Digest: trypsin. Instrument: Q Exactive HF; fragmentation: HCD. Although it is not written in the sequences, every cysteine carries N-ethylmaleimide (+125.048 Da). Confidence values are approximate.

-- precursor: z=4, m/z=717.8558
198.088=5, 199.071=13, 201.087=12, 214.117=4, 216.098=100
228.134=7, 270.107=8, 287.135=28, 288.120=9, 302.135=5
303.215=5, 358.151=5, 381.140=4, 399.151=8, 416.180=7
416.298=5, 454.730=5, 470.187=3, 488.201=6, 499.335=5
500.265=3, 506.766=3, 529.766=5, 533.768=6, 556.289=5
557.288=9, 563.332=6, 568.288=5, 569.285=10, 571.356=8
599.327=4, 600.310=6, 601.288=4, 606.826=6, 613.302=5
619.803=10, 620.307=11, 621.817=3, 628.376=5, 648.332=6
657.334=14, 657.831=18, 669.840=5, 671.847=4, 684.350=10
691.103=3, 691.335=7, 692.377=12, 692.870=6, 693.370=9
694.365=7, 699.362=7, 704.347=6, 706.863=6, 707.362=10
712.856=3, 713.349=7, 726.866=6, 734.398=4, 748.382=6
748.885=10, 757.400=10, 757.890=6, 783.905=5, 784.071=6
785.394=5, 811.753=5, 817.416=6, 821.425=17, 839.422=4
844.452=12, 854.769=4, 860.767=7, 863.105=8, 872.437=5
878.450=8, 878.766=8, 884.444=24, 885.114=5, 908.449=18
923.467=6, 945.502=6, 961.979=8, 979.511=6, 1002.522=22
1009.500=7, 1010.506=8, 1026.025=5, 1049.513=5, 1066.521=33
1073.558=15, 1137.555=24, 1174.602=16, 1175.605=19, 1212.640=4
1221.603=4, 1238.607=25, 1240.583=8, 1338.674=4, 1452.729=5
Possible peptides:
#1 SQAETGEIKGHYLN[Deamidated]VTAGTSEEM[Oxidation]LKR selected as M+2: strong
Modified residues: deamidation on N14 and oxidation on M23
Elemental formula: C120H196N34O45S
Theoretical neutral mass: 2865.3815 Da
Intensity explained: 62%
Backbone bonds with an ion: 17 of 25
Neutral mass: 2867.394 Da (M+2 peak)
Order taken from the database: S1-Q2, G6-I8, G10-L13, N14-V15, K25-R26
Identified fragments: {"303.215": "y2", "416.298": "y3", "563.332": "y4", "692.377": "y5", "821.425": "y6", "908.449": "y7", "454.730": "y7 2+", "1009.500": "y8", "1066.521": "y9", "533.768": "y9 2+", "1137.555": "y10", "569.285": "y10 2+", "1238.607": "y11", "619.803": "y11 2+", "1452.729": "y13", "726.866": "y13 2+", "961.979": "y17 2+", "1026.025": "y18 2+", "684.350": "y18 3+", "1175.605": "y21 2+", "784.071": "y21 3+", "860.767": "y23 3+", "884.444": "y24 3+", "216.098": "b2", "287.135": "b3", "416.180": "b4", "499.335": "y4-CH4SO", "628.376": "y5-CH4SO", "844.452": "y7-CH4SO", "945.502": "y8-CH4SO", "1002.522": "y9-CH4SO", "1049.513": "y9-NH3", "1073.558": "y19-H2O 2+", "198.088": "b2-H2O", "199.071": "b2-NH3", "270.107": "b3-NH3", "399.151": "b4-NH3", "712.856": "parent-H2O 4+", "201.087": "internal AE", "288.120": "internal ETG", "302.135": "internal AET", "358.151": "internal GHY", "620.307": "y11 2+ iso1", "1010.506": "y8 iso1"}